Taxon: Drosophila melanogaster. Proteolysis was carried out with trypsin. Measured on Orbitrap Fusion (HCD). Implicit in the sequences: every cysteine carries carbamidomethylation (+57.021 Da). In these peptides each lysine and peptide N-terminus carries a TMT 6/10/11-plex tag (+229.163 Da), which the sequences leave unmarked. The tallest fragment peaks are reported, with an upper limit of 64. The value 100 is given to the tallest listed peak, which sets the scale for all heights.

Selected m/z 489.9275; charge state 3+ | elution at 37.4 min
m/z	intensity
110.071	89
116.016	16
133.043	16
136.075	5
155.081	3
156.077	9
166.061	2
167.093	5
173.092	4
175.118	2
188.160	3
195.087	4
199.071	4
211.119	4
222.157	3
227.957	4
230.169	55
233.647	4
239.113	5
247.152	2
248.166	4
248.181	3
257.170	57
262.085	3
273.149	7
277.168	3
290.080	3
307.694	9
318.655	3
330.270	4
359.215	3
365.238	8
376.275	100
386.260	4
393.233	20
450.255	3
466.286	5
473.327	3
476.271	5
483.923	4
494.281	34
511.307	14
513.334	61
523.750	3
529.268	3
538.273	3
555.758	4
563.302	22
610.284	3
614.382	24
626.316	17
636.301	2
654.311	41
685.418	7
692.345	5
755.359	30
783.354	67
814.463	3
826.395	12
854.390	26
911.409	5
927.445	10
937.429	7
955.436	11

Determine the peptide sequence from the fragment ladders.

The 3+ precursor ion, m/z 489.9275, has neutral mass 1466.761 Da.

The y ladder begins at 19.018 (water plus a proton) and is read from the C-terminus:
y1 376.275: +357.257 = K(+229.16)
y2 513.334: +137.059 = H
y3 614.382: +101.048 = T
y4 685.418: +71.036 = A
y5 814.463: +129.045 = E
From the final y ion to the full peptide (MH+): 653.30 = a gap (residues unknown)

b series (read from the N-terminus; start 1.007, a proton):
b1 393.233: +392.226 = Y with the terminal +229.16
b2 494.281: +101.048 = T
b3 654.311: +160.030 = C(+57.02)
b4 783.354: +129.043 = E
b5 854.390: +71.036 = A
b6 955.436: +101.046 = T
The last b ion falls 494.32 short of MH+ minus water, which corresponds to a gap that fits H + K(+229.16) (order open)

Sequence matched: YTCEATHK (theoretical mass 1466.759 Da).

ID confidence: 99%
Marked peaks:
  376.275 y1
  110.071 H immonium
  783.354 b4
  513.334 y2
  257.170 y2++
  230.169 whole tag
  654.311 b3
  494.281 b2
  755.359 a4
  854.390 b5
  614.382 y3
  393.233 b1
  626.316 a3
  133.043 C(cam) immonium
  826.395 a5
  955.436 b6
  927.445 a6
  307.694 y3++
  365.238 a1
  937.429 b6-H2O
  685.418 y4
  136.075 Y immonium
  239.113 int(TH)
  466.286 a2
  476.271 b2-H2O
  173.092 int(AT)
  483.923 parent-H2O+++
  211.119 int(TH-CO)
  262.085 int(TC)
  814.463 y5
  538.273 y7++
  529.268 y7-H2O++
  290.080 int(CE)
  155.081 int(AT-H2O)
  636.301 b3-H2O